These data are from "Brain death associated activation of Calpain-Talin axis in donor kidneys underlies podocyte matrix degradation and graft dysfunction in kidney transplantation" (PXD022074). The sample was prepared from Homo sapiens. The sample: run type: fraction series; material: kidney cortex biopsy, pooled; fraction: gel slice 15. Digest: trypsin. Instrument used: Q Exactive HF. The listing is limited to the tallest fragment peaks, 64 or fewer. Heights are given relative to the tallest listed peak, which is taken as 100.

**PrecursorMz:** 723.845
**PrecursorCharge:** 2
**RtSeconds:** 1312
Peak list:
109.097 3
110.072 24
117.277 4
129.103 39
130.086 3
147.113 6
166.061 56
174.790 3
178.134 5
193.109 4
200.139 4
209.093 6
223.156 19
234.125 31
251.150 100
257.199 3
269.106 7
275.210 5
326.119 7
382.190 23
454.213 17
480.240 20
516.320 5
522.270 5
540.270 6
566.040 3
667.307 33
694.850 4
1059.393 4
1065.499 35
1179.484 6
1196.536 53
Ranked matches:
1) IHMGSC(+57.02)AENTAKK (90%)
Modified residues: carbamidomethylation on C6; Elemental formula: C58H99N19O20S2; Calculated monoisotopic mass: 1445.6755 Da; Explained intensity: 65%; Bond coverage: 5 of 12; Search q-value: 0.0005; Protein's organism: Homo sapiens; Measured neutral mass: 1445.675 Da
Assignments: 147.113 is y1 +K | 275.210 is y2 +K | 1065.499 is y10 | 1196.536 is y11 +M | 667.307 is y12(2+) +H | 251.150 is b2 +IH | 382.190 is b3 +M | 129.103 is y1-H2O | 130.086 is y1-NH3 | 257.199 is y2-H2O | 223.156 is a2 | 200.139 is internal-AK | 269.106 is internal-HM | 110.072 is imm(H)